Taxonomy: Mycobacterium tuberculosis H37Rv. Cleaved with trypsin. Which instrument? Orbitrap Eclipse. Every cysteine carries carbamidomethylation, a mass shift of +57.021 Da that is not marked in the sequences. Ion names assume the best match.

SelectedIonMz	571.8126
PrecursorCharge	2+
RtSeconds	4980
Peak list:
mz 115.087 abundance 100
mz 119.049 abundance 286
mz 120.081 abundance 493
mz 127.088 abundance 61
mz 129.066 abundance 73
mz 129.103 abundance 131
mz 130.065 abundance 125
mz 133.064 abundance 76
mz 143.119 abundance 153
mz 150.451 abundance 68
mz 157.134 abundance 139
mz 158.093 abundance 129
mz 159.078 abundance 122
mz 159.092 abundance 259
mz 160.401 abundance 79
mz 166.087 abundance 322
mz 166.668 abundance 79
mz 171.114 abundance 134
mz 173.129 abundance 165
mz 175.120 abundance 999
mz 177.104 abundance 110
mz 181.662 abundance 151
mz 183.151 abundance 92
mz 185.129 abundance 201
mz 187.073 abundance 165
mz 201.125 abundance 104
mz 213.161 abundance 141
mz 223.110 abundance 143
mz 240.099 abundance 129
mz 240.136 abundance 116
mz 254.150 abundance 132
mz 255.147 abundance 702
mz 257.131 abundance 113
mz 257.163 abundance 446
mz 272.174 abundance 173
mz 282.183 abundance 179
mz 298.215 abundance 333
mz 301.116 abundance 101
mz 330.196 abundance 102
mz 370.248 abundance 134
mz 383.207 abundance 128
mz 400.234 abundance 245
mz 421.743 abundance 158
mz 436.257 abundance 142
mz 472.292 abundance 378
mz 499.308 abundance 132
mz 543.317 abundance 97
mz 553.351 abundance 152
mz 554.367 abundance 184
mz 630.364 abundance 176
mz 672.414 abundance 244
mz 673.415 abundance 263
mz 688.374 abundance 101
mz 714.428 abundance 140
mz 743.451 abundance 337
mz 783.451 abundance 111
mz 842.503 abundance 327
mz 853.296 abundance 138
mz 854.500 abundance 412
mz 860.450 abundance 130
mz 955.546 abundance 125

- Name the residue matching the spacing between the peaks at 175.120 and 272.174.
  Subtraction gives 97.054, which matches the residue mass of proline (P) (97.053).

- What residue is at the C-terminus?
  R, arginine.

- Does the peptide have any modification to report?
  No, there is none to report.

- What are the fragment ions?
  175.12 [y1 +R], 272.17 [y2 +P], 543.32 [y5 +LGT], 630.36 [y6 +S], 743.45 [y7 +I], 842.50 [y8 +V], 301.12 [b3 +DGQ], 158.09 [y1-NH3], 255.15 [y2-NH3]

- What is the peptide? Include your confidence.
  {"DGQVISLGTPR": "confident"}